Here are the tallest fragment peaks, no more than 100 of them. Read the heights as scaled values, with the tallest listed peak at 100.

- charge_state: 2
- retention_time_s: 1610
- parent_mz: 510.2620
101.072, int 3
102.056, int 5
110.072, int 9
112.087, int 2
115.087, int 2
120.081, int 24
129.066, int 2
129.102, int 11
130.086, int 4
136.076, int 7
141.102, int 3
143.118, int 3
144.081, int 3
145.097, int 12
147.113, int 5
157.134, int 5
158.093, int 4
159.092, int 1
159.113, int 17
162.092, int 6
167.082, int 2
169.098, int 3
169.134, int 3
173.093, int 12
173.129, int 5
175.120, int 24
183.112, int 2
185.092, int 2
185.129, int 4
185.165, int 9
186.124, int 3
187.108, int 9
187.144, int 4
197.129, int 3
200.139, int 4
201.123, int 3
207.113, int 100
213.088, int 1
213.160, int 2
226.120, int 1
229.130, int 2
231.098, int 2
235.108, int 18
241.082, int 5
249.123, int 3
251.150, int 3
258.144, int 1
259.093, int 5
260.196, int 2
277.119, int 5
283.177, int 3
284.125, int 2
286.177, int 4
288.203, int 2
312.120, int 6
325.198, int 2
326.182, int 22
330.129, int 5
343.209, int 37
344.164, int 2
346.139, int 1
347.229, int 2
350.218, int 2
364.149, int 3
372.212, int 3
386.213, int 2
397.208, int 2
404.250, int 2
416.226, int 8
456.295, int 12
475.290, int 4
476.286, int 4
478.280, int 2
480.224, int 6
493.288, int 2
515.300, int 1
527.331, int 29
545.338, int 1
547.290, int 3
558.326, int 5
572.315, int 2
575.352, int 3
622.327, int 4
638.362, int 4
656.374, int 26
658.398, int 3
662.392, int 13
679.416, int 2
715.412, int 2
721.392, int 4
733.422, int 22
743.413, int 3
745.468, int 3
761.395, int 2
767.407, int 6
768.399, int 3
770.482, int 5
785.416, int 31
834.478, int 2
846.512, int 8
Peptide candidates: {"SFEEAIPAR": 0.99}
Monoisotopic mass: 1018.5084 Da | Precursor error: +1.1 ppm | Intensity explained: 57% | Backbone bonds with an ion: 6 of 8 | Organism: Homo sapiens | Precursor neutral mass: 1018.509 Da | Order not fixed by the main ion series: S1-F2, P7-A8
Fragment matches:
ion	m/z
Imm-E	102.056
Imm-R-NH3	112.087
Imm-F	120.081
internal-PA-CO	141.102
internal-AI-CO	157.134
y1-NH3+	158.093
internal-PA	169.098
y1+	175.120
internal-AI	185.129
a2+	207.113
y2-NH3+	229.130
internal-EE-CO	231.098
b2+	235.108
internal-EE-H2O	241.082
internal-FE-CO	249.123
internal-EE	259.093
internal-FE	277.119
internal-EEA-H2O	312.120
y3-H2O+	325.198
y3-NH3+	326.182
internal-EEA	330.129
y3+	343.209
b3-H2O+	346.139
b3+	364.149
y4+	456.295
y5+	527.331
y6-H2O+	638.362
y6+	656.374
y7-H2O+	767.407
y7+	785.416

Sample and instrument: In terms of species, the sample is from Homo sapiens. Recorded for this sample: material: ejaculated spermatozoa. The peptides result from digestion with trypsin. The technique used to fragment the peptides was HCD.